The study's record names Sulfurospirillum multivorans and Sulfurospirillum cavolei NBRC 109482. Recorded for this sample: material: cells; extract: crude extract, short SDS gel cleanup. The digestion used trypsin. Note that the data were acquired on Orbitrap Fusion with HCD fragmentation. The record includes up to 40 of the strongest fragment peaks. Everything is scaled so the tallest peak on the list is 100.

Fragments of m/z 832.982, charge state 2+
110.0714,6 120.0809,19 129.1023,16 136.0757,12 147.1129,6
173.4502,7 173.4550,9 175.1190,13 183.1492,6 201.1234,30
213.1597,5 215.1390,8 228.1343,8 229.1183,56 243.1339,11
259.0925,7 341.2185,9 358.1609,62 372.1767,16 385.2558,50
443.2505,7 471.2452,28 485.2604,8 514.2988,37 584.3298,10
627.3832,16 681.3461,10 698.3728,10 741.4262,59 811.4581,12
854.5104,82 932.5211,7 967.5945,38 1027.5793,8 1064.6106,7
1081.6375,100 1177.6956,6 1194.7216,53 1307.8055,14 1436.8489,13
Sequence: VEELLNLLNIEPIR [0.99]
Backbone bonds with an ion: 11 of 13
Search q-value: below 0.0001
Precursor neutral mass: 1663.949 Da
Residues whose order the peaks leave open: V1-E2, P12-I13
Marked peaks: 175.1190 y1; 385.2558 y3; 514.2988 y4; 627.3832 y5; 741.4262 y6; 854.5104 y7; 967.5945 y8; 1081.6375 y9; 1194.7216 y10; 1307.8055 y11; 1436.8489 y12; 229.1183 b2; 358.1609 b3; 471.2452 b4; 584.3298 b5; 698.3728 b6; 811.4581 b7; 1064.6106 y9-NH3; 1177.6956 y10-NH3; 681.3461 b6-NH3; 201.1234 a2; 443.2505 a4; 215.1390 int(EL-CO); 228.1343 int(LN); 243.1339 int(EL); 259.0925 int(EE); 341.2185 int(LLN); 372.1767 int(EEL); 485.2604 int(EELL)